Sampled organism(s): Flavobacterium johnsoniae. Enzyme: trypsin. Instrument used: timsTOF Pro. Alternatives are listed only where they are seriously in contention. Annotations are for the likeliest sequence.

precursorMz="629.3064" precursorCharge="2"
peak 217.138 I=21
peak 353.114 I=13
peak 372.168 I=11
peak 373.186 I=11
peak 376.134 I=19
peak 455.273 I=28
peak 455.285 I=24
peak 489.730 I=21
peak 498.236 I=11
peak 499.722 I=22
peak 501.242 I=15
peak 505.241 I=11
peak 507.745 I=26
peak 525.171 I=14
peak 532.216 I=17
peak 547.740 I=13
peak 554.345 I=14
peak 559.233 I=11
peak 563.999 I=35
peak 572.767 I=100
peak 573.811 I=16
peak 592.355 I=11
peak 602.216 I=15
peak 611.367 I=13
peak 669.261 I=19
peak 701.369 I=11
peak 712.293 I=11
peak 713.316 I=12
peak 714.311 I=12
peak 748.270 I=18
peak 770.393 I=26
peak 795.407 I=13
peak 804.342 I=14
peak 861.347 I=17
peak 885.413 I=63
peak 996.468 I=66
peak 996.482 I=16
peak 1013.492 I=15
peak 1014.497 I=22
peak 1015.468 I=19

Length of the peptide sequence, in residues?
The peptide has 11 residues.

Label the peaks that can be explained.
217.138 [a2], 373.186 [b3], 498.236 [y9-H2O 2+], 547.740 [b10-NH3 2+], 572.767 [y10 2+], 770.393 [y7], 804.342 [b7], 861.347 [b8], 885.413 [y8], 996.468 [y9-NH3], 1013.492 [y9]

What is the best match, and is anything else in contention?
LMQDC(cam)GVGLHK, probability 99%

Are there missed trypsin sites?
Count: 0.

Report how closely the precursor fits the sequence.
We calculate m/z 629.3076, so the error is -1.8 ppm.

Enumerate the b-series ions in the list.
b3, b7 and b8.

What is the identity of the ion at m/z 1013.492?
m/z 1013.492: y9, the last 9 residues (QDCGVGLHK), charge 1+.